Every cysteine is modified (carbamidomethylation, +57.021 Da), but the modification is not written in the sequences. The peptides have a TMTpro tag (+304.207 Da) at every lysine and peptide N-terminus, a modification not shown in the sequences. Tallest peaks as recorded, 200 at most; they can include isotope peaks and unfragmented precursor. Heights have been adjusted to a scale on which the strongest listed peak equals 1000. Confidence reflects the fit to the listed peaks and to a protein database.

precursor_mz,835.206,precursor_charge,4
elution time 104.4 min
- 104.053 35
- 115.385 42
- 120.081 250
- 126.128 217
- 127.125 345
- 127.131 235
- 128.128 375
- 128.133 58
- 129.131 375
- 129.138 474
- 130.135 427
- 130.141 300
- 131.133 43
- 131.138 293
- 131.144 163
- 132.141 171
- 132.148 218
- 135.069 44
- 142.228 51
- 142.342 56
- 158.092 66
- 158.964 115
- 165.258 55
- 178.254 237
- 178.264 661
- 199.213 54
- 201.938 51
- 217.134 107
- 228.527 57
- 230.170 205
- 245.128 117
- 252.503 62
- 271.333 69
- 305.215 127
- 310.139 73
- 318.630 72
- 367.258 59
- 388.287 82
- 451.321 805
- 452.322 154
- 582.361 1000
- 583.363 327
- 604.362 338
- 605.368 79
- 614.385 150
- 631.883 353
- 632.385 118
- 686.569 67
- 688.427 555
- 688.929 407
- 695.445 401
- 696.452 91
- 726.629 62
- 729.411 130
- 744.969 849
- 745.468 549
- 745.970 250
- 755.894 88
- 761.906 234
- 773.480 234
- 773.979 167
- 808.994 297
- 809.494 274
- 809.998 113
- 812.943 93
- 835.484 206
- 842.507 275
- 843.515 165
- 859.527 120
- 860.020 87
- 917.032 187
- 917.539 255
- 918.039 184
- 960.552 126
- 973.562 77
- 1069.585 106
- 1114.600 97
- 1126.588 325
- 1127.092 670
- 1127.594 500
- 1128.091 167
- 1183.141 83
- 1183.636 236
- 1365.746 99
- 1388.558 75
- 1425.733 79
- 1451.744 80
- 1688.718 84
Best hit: GLEPEKIIGATDSCGDLMFLMK (0.99)
PTMs: only the fixed ones; Calculated monoisotopic mass: 3336.7953 Da; Share of listed intensity explained: 78%; Bonds covered: 15 of 21; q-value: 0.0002; Precursor neutral mass: 3336.795 Da; Residues the ladder does not order: G1-E3, P4-K6, C14-D16
Peak assignments: 104.053: imm. M | 120.081: imm. F | 126.128: reporter | 127.125: reporter | 127.131: reporter | 128.128: reporter | 128.133: reporter | 129.131: reporter | 129.138: reporter | 130.135: reporter | 130.141: reporter | 131.133: reporter | 131.138: reporter | 131.144: reporter | 132.141: reporter | 132.148: reporter | 305.215: whole tag | 451.321: y1 | 452.322: y1 isotope | 582.361: y2 | 583.363: y2 isotope | 604.362: b3 | 605.368: b3 isotope | 631.883: b6++ | 632.385: b6++ isotope | 688.427: b7++ | 688.929: b7++ isotope | 695.445: y3 | 696.452: y3 isotope | 744.969: b8++ | 745.468: b8++ isotope | 745.970: b8++ 2nd isotope | 773.480: b9++ | 773.979: b9++ isotope | 808.994: b10++ | 809.494: b10++ isotope | 809.998: b10++ 2nd isotope | 842.507: y4 | 843.515: y4 isotope | 859.527: b11++ | 917.032: b12++ | 917.539: b12++ isotope | 918.039: b12++ 2nd isotope | 960.552: b13++ | 973.562: y5 | 1126.588: b16++ | 1127.092: b16++ isotope | 1127.594: b16++ 2nd isotope | 1128.091: b16++ 3rd isotope | 1183.141: b17++ | 1183.636: y7-H2O

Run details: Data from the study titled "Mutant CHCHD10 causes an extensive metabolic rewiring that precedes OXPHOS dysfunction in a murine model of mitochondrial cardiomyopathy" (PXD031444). The sample under study is from Mus musculus. Conditions of this sample: material: heart. Enzymatic digestion was performed using trypsin. Instrument: Orbitrap Fusion Lumos (fragmentation by HCD).